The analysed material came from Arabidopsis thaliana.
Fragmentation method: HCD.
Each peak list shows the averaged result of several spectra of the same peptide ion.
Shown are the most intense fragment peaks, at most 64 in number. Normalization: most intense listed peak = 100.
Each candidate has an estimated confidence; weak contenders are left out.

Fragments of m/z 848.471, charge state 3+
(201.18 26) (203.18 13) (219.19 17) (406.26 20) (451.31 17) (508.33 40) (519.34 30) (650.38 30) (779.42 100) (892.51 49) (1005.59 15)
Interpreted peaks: {"451.31": "y(1)", "508.33": "y(2)", "406.26": "b(1)", "519.34": "b(2)", "650.38": "b(3)", "779.42": "b(4)", "892.51": "b(5)", "1005.59": "b(6)"}
Proposed peptide: [+304.2054]-TLMELLNQLDGFDQLGK[+304.2054]
Match confidence: almost certain
Mods: an iTRAQ 8-plex tag on the N-terminus and an iTRAQ 8-plex tag on K17
Molecular formula: C99[13C]14H187N27[15N]2O34S
Share of listed intensity explained: 84%
Cleavages seen: 8 of 16